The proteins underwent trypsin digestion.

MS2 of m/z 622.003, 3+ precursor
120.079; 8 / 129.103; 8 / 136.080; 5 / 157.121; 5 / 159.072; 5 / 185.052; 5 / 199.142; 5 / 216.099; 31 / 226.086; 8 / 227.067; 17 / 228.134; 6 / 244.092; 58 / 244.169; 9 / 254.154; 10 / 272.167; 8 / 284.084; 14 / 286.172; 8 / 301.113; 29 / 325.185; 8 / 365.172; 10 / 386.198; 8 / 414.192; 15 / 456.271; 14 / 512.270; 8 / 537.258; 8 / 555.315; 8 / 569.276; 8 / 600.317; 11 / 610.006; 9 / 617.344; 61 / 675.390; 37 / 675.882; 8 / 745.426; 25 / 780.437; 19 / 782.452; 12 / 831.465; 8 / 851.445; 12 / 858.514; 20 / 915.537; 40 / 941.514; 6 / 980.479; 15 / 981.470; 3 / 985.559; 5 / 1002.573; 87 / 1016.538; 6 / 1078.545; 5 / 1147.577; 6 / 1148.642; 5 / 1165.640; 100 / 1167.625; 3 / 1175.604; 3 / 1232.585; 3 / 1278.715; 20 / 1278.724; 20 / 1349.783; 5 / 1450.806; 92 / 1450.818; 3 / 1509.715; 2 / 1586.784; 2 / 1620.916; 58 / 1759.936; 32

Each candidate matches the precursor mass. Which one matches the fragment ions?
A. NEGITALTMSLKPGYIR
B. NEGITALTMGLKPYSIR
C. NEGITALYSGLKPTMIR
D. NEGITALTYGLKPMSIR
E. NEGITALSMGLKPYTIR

Answer: C, NEGITALYSGLKPTMIR.

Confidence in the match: confident
Ions assigned:
  617.344 y5
  858.514 y7 +LK
  915.537 y8 +G
  1002.573 y9 +S
  1165.640 y10 +Y
  1278.724 y11 +L
  675.390 y12^2 +A
  1450.806 y13 +T
  782.452 y14^2 +I
  1620.916 y15 +G
  244.092 b2 +NE
  301.113 b3 +G
  414.192 b4 +I
  600.317 y5-17
  985.559 y9-17
  226.086 b2-18
  227.067 b2-17
  284.084 b3-17
  216.099 a2